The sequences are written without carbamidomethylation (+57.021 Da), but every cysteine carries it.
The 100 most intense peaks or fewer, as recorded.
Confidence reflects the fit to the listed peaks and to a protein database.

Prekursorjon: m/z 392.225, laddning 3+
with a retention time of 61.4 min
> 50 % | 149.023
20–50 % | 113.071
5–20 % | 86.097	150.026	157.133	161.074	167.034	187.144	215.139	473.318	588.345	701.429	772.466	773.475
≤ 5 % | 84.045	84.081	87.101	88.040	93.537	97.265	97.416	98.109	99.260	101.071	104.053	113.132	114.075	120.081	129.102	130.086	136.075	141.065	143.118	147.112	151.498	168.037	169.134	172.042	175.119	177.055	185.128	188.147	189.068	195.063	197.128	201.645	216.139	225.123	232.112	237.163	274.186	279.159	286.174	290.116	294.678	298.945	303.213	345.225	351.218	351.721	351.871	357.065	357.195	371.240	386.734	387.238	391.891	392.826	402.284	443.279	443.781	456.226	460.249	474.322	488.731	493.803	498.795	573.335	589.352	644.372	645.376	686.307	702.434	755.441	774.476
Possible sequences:
- GMTLAIDAVRK	confident
Chemical formula: C50H91N15O15S
Intensity explained: 32%
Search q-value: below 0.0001
From protein: Pyruvate carboxylase (BATR1942_05205, A0ABM5LVT0)
Protein's organism: Bacillus atrophaeus
Annotation: 84.081 imm(K-NH3) | 86.097 imm(L/I) | 87.101 imm(L/I) iso1 | 88.040 imm(D) | 104.053 imm(M) | 129.102 y1-H2O | 130.086 y1-NH3 | 147.112 y1 | 161.074 a2 | 189.068 b2 | 201.645 y3²⁺ | 237.163 y4²⁺ | 286.174 internal TLA | 290.116 b3 | 294.678 y5²⁺ | 303.213 y2 | 351.218 y6²⁺ | 351.721 y6²⁺ iso1 | 386.734 y7²⁺ | 387.238 y7²⁺ iso1 | 402.284 y3 | 443.279 y8²⁺ | 443.781 y8²⁺ iso1 | 456.226 b5-H2O | 473.318 y4 | 474.322 y4 iso1 | 493.803 y9²⁺ | 588.345 y5 | 589.352 y5 iso1 | 701.429 y6 | 702.434 y6 iso1 | 755.441 y7-NH3 | 772.466 y7 | 773.475 y7 iso1 | 774.476 y7 iso2

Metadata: organism=Bacillus atrophaeus ATCC 9372. Recorded for this sample: strain: ATCC 9372; material: spores; extract: SDS-PAGE single band, trypsin digest. Digested with trypsin. Data acquired on Q Exactive HF.